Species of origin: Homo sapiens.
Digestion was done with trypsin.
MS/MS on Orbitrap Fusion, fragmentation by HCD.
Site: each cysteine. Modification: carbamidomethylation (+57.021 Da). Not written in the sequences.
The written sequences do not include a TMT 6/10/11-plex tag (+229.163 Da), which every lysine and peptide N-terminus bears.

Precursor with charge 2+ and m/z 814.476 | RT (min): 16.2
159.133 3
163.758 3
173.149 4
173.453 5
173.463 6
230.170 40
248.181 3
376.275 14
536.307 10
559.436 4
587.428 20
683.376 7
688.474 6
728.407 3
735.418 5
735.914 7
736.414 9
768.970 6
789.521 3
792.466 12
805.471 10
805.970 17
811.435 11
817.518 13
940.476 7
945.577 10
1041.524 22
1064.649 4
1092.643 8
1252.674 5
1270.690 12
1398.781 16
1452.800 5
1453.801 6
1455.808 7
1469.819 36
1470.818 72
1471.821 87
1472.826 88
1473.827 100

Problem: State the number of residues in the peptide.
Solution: The peptide is 7 residues long.

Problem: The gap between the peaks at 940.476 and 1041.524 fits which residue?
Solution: The gap comes to 101.048. The residue that fits is threonine (T), residue mass 101.048.

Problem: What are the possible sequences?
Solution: KTEQFCK 99%

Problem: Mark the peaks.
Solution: 230.170 -> cleaved tag | 376.275 -> y1 | 536.307 -> y2 | 559.436 -> a1 | 587.428 -> b1 | 683.376 -> y3 | 688.474 -> b2 | 789.521 -> a3 | 805.471 -> parent-18^2+ | 805.970 -> parent-17^2+ | 811.435 -> y4 | 817.518 -> b3 | 940.476 -> y5 | 945.577 -> b4 | 1041.524 -> y6 | 1064.649 -> a5 | 1092.643 -> b5 | 1252.674 -> b6

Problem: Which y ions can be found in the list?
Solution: y1, y2, y3, y4, y5 and y6.